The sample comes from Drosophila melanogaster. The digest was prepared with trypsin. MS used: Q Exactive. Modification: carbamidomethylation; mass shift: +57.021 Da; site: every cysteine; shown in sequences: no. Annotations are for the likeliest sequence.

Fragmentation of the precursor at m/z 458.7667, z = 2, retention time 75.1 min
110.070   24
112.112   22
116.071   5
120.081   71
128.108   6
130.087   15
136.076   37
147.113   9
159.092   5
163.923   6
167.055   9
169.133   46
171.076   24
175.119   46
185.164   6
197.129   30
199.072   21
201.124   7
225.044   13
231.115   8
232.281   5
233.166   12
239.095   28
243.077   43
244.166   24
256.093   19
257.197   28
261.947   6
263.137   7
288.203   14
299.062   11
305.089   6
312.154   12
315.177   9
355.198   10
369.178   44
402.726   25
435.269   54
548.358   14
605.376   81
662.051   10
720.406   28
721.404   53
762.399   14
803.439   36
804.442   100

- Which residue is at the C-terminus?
  It is arginine (R).

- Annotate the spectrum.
  175.12 y1+ +R, 288.20 y2+ +L, 435.27 y3+ +F, 548.36 y4+ +L, 605.38 y5+ +G, 312.15 b3+ +DVP, 369.18 b4+ +G, 120.08 imm. F

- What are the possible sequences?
  DVPGLFLR
Probability correct: 0.99

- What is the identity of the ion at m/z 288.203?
  The annotation at m/z 288.203 is y2+, which stands for the last 2 residues (LR), charge 1+.

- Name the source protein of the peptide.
  Putative dual specificity tyrosine-phosphorylation-regulated kinase 3 homolog (Dyrk3, P83102), residues 146 to 153.

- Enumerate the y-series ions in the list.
  y1, y2, y3, y4 and y5.

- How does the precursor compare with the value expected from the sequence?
  Theoretical m/z = 458.7662, thus error = +1.1 ppm.